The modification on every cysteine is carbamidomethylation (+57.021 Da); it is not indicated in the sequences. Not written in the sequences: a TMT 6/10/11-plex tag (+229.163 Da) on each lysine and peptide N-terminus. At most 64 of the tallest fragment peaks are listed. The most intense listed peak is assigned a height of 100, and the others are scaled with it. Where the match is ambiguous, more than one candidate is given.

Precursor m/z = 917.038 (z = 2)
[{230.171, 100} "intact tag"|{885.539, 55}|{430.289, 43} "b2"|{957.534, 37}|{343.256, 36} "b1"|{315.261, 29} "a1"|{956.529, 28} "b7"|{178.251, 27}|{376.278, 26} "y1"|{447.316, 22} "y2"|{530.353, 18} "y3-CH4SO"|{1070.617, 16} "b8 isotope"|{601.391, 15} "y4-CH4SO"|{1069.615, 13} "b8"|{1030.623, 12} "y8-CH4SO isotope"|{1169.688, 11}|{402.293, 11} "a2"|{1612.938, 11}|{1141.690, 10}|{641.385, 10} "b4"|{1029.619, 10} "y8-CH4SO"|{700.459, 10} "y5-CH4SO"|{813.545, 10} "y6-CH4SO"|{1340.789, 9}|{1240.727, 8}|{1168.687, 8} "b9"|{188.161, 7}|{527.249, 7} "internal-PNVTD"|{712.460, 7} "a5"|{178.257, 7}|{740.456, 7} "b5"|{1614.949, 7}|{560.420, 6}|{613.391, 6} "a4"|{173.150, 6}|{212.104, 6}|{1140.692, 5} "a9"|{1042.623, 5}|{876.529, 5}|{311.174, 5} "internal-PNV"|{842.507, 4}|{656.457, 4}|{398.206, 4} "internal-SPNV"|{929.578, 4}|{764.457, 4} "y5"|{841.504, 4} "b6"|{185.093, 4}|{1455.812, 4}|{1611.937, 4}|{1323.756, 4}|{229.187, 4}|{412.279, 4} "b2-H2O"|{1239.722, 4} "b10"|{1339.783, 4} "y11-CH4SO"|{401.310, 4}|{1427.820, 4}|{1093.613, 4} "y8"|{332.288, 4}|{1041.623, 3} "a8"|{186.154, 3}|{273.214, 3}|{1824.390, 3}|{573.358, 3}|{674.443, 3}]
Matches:
* LSPNVTDIVAM[+15.9949]AK	99%
Chemical formula: C75[13C]8H143N17[15N]2O24S; Bond coverage: 11 of 12; Measured neutral mass: 1832.061 Da

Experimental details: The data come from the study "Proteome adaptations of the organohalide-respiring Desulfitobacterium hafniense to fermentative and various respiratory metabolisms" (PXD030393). The sample was prepared from Desulfitobacterium hafniense DCB-2. Desulfitobacterium hafniense strain DCB-2 was grown in six conditions (pyruvate fermentation and five respiratory combinations of electron donors: pyruvate, lactate, H2; and acceptors: fumarate, the organohalide 3-chloro-4-hydroxyphenylacetate) to identify proteins linked to each energy metabolism. Triplicate cultures (18 samples) were split over two TMT10plex sets with a pooled bridge channel, each set fractionated into 12 OFF-Gel fractions. Peptides were produced with trypsin as the protease. How were the spectra acquired? On Orbitrap Fusion Lumos, using HCD.